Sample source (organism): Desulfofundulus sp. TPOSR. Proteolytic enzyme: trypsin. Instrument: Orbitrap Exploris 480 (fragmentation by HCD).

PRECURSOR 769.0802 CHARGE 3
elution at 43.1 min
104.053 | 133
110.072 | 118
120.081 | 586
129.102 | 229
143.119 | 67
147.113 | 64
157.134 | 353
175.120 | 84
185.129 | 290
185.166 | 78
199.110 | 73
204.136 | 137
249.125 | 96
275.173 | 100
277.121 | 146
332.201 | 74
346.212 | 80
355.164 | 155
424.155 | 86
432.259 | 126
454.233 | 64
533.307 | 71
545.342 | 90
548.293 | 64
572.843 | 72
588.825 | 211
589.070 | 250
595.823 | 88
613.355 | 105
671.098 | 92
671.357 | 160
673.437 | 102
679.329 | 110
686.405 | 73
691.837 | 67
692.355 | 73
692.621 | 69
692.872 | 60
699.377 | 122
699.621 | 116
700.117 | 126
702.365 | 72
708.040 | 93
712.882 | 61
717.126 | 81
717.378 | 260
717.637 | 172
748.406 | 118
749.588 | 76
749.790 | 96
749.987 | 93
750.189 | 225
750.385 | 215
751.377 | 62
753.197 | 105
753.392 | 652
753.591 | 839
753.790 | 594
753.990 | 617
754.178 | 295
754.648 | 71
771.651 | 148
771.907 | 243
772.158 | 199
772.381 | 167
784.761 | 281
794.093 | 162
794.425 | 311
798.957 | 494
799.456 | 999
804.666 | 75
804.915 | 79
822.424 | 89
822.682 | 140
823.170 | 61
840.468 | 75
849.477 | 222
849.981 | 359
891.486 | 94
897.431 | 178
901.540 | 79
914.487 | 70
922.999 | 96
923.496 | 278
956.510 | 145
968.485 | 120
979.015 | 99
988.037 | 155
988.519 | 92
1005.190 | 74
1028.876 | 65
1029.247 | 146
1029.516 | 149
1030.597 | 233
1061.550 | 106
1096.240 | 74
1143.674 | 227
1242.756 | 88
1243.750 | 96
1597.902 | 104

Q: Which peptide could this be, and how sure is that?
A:
1. ALFEM[+15.9949]TPEQVIEEVKISGLR (confidence 0.99)

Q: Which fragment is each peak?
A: imm(M) 104.053 | imm(F) 120.081 | a2 157.134 | y1 175.120 | b2 185.129 | b3 332.201 | int PEQ 355.164 | int FEM[+15.9949] 424.155 | y4 432.259 | int PEQV 454.233 | y5 545.342 | y11-17^2 613.355 | y6 673.437 | y14^2 798.957 | y15-18^2 840.468 | y15^2 849.477 | y15^2 isotope 849.981 | y8 901.540 | y16-17^2 914.487 | y16^2 922.999 | y17-17^2 979.015 | y9 1030.597 | y10 1143.674 | y11 1242.756 | y11 isotope 1243.750

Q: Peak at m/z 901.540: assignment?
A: m/z 901.540: y8, the last 8 residues (EVKISGLR), charge 1+.

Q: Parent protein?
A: NADH-quinone oxidoreductase subunit F (SAMN02745219_03254, A0A1M6LVU7, Desulfofundulus thermosubterraneus), residues 199 to 218.

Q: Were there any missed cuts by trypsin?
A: Yes, 1; the enzyme did not cut after K15.